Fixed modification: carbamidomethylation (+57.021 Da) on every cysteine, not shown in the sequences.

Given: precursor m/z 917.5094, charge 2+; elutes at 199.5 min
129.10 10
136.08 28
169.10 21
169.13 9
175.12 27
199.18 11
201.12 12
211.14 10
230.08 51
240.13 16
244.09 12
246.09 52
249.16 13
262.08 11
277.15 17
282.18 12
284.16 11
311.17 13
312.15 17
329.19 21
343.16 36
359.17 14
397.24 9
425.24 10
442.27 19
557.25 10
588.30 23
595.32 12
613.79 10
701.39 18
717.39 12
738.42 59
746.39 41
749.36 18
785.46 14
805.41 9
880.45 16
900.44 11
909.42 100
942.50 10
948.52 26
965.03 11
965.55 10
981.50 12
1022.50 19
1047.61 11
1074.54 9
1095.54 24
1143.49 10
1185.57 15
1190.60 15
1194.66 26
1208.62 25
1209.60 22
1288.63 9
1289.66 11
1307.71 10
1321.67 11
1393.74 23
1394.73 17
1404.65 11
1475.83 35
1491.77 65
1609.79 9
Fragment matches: 175.12 [y1], 329.19 [y3], 785.46 [y8], 948.52 [y9], 1194.66 [y11], 1475.83 [y14], 738.42 [y14++], 246.09 [b2], 359.17 [b3], 282.18 [internal IPA], 136.08 [immonium Y]
Best candidate: MNIPAIFVYGGTIKPGR, 0.90
Modified residues: none; Molecular formula: C85H136N22O21S; Calculated mass: 1832.9971 Da; Intensity explained: 25%; Residues whose order the peaks leave open: M1-N2, P4-I6, F7-V8, G10-K14, P15-G16

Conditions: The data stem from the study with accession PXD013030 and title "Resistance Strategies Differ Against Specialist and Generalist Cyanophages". Recorded for this sample: organism: Synechococcus; treatment: cyanophage infection. The digestion used trypsin. Measured on Q Exactive (HCD).